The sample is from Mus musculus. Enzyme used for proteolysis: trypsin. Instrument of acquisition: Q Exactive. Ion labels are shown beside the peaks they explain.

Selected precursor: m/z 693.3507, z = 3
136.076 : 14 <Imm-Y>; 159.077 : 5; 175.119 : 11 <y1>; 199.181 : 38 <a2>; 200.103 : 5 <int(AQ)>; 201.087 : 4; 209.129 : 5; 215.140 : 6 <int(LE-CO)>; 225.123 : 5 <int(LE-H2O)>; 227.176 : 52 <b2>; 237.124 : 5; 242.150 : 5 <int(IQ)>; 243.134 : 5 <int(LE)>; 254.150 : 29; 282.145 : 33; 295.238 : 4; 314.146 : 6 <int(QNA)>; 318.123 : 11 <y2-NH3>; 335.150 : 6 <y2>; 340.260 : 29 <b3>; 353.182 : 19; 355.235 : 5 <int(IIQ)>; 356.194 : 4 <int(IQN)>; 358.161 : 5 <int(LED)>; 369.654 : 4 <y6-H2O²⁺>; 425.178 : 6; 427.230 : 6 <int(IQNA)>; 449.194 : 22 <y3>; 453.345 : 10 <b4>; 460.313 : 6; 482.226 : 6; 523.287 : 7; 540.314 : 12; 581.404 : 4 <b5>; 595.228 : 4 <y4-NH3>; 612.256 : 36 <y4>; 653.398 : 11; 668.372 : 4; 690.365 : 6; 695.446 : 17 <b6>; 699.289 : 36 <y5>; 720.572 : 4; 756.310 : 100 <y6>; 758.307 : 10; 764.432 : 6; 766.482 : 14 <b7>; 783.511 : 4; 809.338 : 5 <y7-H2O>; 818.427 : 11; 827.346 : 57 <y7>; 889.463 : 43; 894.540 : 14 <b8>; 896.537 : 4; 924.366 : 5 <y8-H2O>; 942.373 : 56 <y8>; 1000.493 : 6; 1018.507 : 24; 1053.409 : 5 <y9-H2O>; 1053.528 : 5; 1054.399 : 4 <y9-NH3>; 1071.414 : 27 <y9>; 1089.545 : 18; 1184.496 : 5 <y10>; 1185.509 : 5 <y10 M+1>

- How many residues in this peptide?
  Residue count: 18.

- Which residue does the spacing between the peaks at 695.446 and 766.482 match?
  gap=71.036; residue=alanine (A); residue mass=71.037

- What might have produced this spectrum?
  #1 ILIIQNAQLEDAGSYNC(cam)R, very strong

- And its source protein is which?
  Titin (Ttn, A2ASS6), residues 14307 to 14324.

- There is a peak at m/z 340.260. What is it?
  The peak at m/z 340.260 belongs to b3, i.e. the first 3 residues (ILI), charge 1+.

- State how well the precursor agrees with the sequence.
  Since the calculated m/z is 693.3494, the error works out to +1.9 ppm.

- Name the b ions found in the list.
  b2, b3, b4, b5, b6, b7 and b8.